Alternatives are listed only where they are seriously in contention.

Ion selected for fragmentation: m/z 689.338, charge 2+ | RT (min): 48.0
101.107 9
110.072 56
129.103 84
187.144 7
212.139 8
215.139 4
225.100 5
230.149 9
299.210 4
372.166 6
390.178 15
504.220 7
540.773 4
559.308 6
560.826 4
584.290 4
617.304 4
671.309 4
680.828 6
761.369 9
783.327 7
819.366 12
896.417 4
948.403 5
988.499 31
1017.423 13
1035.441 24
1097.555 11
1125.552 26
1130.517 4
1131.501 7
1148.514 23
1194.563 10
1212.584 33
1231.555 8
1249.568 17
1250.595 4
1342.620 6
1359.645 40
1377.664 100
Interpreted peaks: 1377.664 [precursor], 110.072 [H immonium], 1212.584 [b11], 988.499 [b9], 1125.552 [b10], 1035.441 [y9], 1148.514 [y10], 1249.568 [y11], 390.178 [y3], 1017.423 [y9-H2O], 819.366 [y7], 1097.555 [a10], 1194.563 [b11-H2O], 230.149 [b2], 101.107 [a1], 761.369 [b7], 1231.555 [y11-H2O], 212.139 [b2-H2O], 504.220 [y4], 1131.501 [y10-NH3], 187.144 [internal TI-CO], 559.308 [b5], 372.166 [y3-H2O], 680.828 [precursor-NH3++], 225.100 [internal HS], 948.403 [y8], 617.304 [y5], 215.139 [internal TI], 1130.517 [y10-H2O]
Best candidate: KTISESDLNHSF
Conf.: 0.99
Calculated monoisotopic mass: 1376.6572 Da; Explained intensity: 74%; Backbone bonds with an ion: 10 of 11; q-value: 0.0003; Protein: Ubiquitin-conjugating enzyme E2 J1 (UBE2J1, Q9Y385); Species: Homo sapiens; Precursor neutral mass: 1376.661 Da; Stretches of unproven order: S6-D7

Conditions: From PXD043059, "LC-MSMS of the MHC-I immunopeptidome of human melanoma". The analysed material came from Homo sapiens. Experimental condition: extract: MHC class I immunoprecipitated peptides. Prep note: protease digestion skipped. Instrument = orbitrap.